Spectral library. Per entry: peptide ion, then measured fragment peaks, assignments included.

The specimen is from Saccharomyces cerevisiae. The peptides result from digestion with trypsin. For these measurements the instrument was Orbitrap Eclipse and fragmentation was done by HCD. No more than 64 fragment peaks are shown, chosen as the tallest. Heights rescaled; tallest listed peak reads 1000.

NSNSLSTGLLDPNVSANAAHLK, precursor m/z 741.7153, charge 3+
[174.09,100] [a2] [181.62,58]
[181.64,125] [200.14,49]
[202.08,282] [b2] [212.10,168] [int. PN]
[260.20,51] [y2] [272.16,54] [int. TGL]
[288.20,51] [311.17,77] [int. PNV]
[316.13,61] [b3] [331.20,63]
[341.18,52] [359.19,101] [int. LSTG]
[368.12,48] [385.15,149] [b4-H2O]
[386.13,56] [b4-NH3] [397.26,94] [y3]
[398.21,45] [399.22,62] [int. GLLD]
[403.16,155] [b4] [454.19,49]
[468.29,73] [y4] [471.22,65]
[472.28,63] [481.21,55]
[488.25,61] [a5] [498.23,57] [b5-H2O]
[499.22,50] [b5-NH3] [500.27,46]
[516.24,50] [b5] [539.33,55] [y5]
[552.30,52] [y11-H2O++] [552.79,86] [y11-NH3++]
[561.31,581] [y11++] [587.30,93]
[618.82,87] [y12++] [653.37,118] [y6]
[665.34,55] [724.41,206] [y7]
[733.36,44] [743.35,45]
[760.42,65] [y15++] [760.92,92] [y15++ isotope]
[810.93,85] [y16++] [811.44,813] [y8]
[854.45,168] [y17++] [857.39,77] [b9-NH3]
[862.41,59] [910.51,187] [y9]
[954.52,51] [y19++] [975.50,81]
[1024.55,115] [y10] [1025.54,81]
[1083.50,105] [1085.52,44] [b11-NH3]
[1102.54,58] [b11] [1103.54,70] [b11 isotope]
[1104.58,135] [y11-NH3] [1107.53,53]
[1121.60,1000] [y11] [1219.60,72] [y12-NH3]
[1236.63,412] [y12] [1349.71,158] [y13]
Conf.: 0.99

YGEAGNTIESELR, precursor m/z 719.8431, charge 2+
[173.09,53] [int. EA-CO] [175.12,85] [y1]
[181.64,100] [187.07,68] [int. GE]
[193.10,86] [a2] [197.13,40] [int. TI-H2O]
[201.09,181] [int. EA] [215.14,178] [int. TI]
[221.07,40] [221.09,429] [b2]
[243.13,118] [int. IE] [258.11,159] [int. GEA]
[268.17,35] [274.19,50]
[288.20,181] [y2] [296.16,51]
[314.17,44] [318.09,39]
[322.14,48] [a3] [350.13,357] [b3]
[393.17,45] [a4] [417.24,51] [y3]
[421.17,102] [b4] [455.19,36]
[475.87,37] [478.19,36] [b5]
[504.28,228] [y4] [529.20,36]
[536.76,40] [y10-NH3++] [559.32,56]
[575.21,80] [b6-NH3] [606.31,96]
[615.31,53] [y5-H2O] [629.30,40] [y12-H2O++]
[632.26,35] [633.32,550] [y5]
[646.35,163] [658.25,54]
[676.25,63] [b7-NH3] [693.29,46] [b7]
[710.36,45] [710.84,92] [p-H2O++]
[711.34,134] [p-H2O++ isotope] [746.40,430] [y6]
[809.41,82] [810.40,51]
[829.44,41] [y7-H2O] [847.45,469] [y7]
[866.44,319] [952.47,35]
[961.49,337] [y8] [977.49,46]
[995.48,246] [1000.51,55] [y9-H2O]
[1001.49,101] [y9-NH3] [1018.51,1000] [y9]
[1023.50,61] [1072.52,72] [y10-NH3]
[1089.55,723] [y10] [1124.52,125]
[1126.51,48] [1195.56,140]
[1218.59,130] [y11] [1275.61,161] [y12]
Conf.: 0.99

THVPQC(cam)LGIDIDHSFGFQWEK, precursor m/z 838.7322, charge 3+
[159.09,33] [immonium W] [181.63,52]
[195.09,140] [222.09,86]
[226.12,75] [int. PQ] [239.11,1000] [b2]
[258.14,40] [y2-H2O] [274.17,28]
[276.15,46] [y2] [294.15,28]
[320.17,68] [b3-H2O] [338.18,916] [b3]
[386.15,97] [int. PQC(cam)] [408.23,35]
[462.23,89] [y3] [499.23,45] [int. PQC(cam)L]
[556.26,34] [int. PQC(cam)LG] [583.27,55] [y9++]
[590.29,30] [y4] [669.34,39] [int. PQC(cam)LGI]
[726.68,51] [784.36,86]
[794.38,86] [y6] [833.39,26]
[858.40,28] [890.48,30]
[941.45,94] [y7] [943.43,26]
[967.95,30] [y16-NH3++] [976.45,95] [y16++]
[1012.47,57] [1015.97,27]
[1016.46,48] [1026.98,27] [b18++]
[1028.48,112] [y8] [1030.47,33]
[1031.97,47] [y17-NH3++] [1040.47,32] [y17++]
[1071.49,36] [1080.00,65] [y18-H2O++]
[1080.50,110] [y18-NH3++] [1081.49,34]
[1089.01,757] [y18++] [1121.53,52] [b10]
[1138.54,119] [y19++] [1139.04,183] [y19++ isotope]
[1149.53,53] [1165.53,106] [y9]
[1236.56,39] [1248.62,26]
[1280.57,75] [y10] [1349.64,31] [b12]
[1393.65,60] [y11] [1394.66,70] [y11 isotope]
[1508.68,100] [y12] [1587.72,32]
[1621.76,27] [y13] [1622.78,32]
[1678.77,96] [y14] [1715.79,26]
[1716.77,32] [1791.86,42] [y15]
[1951.88,28] [y16] [1952.89,37] [y16 isotope]
Conf.: 0.99